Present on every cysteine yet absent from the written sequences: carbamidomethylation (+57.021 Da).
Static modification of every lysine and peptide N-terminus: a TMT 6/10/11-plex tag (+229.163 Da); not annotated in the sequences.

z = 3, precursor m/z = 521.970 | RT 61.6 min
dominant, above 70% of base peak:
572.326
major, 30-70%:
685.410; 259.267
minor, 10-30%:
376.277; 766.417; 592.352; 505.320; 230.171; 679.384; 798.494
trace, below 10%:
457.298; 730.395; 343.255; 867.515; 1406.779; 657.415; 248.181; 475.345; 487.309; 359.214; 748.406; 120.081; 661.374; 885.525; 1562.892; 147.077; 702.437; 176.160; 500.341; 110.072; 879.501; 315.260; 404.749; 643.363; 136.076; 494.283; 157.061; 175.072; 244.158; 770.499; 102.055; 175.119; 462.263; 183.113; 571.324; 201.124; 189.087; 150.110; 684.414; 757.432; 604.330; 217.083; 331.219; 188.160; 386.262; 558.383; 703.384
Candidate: INDLLSSSEK (prob. 0.99)
Formula: C62[13C]8H120N14[15N]2O23
Source protein: Spore coat protein SA (cotSA, P46915)
Species: Bacillus subtilis
Stretches of unproven order: none
Fragment ions: E immonium = 102.06; int(SS-CO) = 147.08; int(SS-H2O) = 157.06; int(SS) = 175.07; int(LS-H2O) = 183.11; int(SE-CO) = 189.09; int(LS) = 201.12; int(SE) = 217.08; cleaved tag = 230.17; y2-H2O++ = 244.16; a1 = 315.26; b1 = 343.26; y1 = 376.28; b2 = 457.30; y2-H2O = 487.31; y2 = 505.32; b3 = 572.33; y3 = 592.35; a4 = 657.42; y4-H2O = 661.37; y4 = 679.38; b4 = 685.41; y5-H2O = 748.41; y5 = 766.42; a5 = 770.50; b5 = 798.49; b6-H2O = 867.52; y6 = 879.50; b6 = 885.53

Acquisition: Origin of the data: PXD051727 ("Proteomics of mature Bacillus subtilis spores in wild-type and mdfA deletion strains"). The biological material was derived from Bacillus subtilis PY79. The sample: strain: PY79; material: mature spores; extract: high pH reversed-phase peptide fraction; fraction: 4. Cleavage enzyme: trypsin. The instrument was Orbitrap Fusion.